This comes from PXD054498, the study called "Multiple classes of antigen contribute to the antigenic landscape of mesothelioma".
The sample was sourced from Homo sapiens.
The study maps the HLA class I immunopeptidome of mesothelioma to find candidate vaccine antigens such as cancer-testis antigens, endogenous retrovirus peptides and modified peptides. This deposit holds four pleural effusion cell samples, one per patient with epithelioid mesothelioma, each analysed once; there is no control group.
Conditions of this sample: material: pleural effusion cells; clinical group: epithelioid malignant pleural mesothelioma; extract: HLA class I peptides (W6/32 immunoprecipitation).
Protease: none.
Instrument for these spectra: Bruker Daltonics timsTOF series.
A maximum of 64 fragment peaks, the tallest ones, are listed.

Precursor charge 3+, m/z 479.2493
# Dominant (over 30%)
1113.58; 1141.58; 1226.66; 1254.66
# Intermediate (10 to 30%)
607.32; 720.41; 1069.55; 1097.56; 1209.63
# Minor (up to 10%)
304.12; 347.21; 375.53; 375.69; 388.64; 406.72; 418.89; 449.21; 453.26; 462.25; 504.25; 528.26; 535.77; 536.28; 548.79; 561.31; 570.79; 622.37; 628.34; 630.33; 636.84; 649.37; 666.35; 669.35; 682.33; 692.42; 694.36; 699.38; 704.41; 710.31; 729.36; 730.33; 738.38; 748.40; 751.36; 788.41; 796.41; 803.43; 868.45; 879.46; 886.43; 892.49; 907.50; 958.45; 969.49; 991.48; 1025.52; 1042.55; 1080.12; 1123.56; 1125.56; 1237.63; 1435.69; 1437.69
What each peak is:
738.38: y6
561.31: b4
969.49: b7 +HRD
535.77: b8^2 +T
1141.58: b9 +A
1254.66: b10 +L
1123.56: b9-H2O
1237.63: b10-NH3
1113.58: a9
1226.66: a10
Candidate sequences:
- RFKEHRDTALY [0.98]
Modified residues: none
Formula: C64H98N20O18
Calculated monoisotopic mass: 1434.7368 Da
Share of listed intensity explained: 61%
Bonds covered: 6 of 10
Precursor neutral mass: 1434.726 Da
Residues whose order the peaks leave open: R1-E4, R6-D7